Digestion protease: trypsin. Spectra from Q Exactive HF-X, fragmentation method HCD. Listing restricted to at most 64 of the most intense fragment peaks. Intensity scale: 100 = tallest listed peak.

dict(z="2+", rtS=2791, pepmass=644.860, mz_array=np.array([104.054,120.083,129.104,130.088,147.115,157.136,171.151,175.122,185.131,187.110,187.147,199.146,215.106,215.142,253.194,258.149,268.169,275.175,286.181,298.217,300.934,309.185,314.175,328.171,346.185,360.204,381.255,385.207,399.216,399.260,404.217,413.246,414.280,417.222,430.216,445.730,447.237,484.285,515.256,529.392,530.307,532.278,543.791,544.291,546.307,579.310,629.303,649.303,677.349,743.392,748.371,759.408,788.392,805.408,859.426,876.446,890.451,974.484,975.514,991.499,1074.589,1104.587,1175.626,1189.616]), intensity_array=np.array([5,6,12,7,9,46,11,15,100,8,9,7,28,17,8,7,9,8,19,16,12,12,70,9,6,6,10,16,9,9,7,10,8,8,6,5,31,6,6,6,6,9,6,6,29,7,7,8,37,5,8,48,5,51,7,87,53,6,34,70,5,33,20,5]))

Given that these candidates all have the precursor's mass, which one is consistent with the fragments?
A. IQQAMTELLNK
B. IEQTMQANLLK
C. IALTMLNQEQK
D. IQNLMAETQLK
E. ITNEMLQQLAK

C; IALTMLNQEQK. Per candidate, the matched b and y ions number 2 for A, 2 for B, 13 for C, 2 for D and 3 for E.

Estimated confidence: 99%
Explained peaks: [(104.054, "immonium M"), (129.104, "y(1)-H2O"), (130.088, "y(1)-NH3"), (147.115, "y(1)"), (157.136, "a(2)"), (185.131, "b(2)"), (187.147, "int(LT-CO)"), (215.142, "int(LT)"), (258.149, "y(2)-NH3"), (268.169, "int(ALT-H2O)"), (275.175, "y(2)"), (286.181, "int(ALT)"), (298.217, "b(3)"), (328.171, "int(LTM-H2O)"), (346.185, "int(LTM)"), (381.255, "b(4)-H2O"), (404.217, "y(3)"), (417.222, "int(ALTM)"), (445.730, "y(7)++"), (515.256, "y(4)-NH3"), (530.307, "b(5)"), (532.278, "y(4)"), (543.791, "y(9)-H2O++"), (544.291, "y(9)-H2O++ 13C"), (579.310, "y(10)-H2O++"), (629.303, "y(5)-NH3"), (759.408, "y(6)"), (890.451, "y(7)"), (991.499, "y(8)"), (1104.587, "y(9)"), (1175.626, "y(10)")]
Apparently also in the isolation window: VDVVAQMVSANR (2+), giving y(1) 175.122, b(2) 215.106, b(3) 314.175, y(3) 360.204, b(4) 413.246, y(4) 447.237, b(5) 484.285, y(5) 546.307, y(6) 677.349, y(7) 805.408, y(8) 876.446, y(9) 975.514, y(10) 1074.589, y(11) 1189.616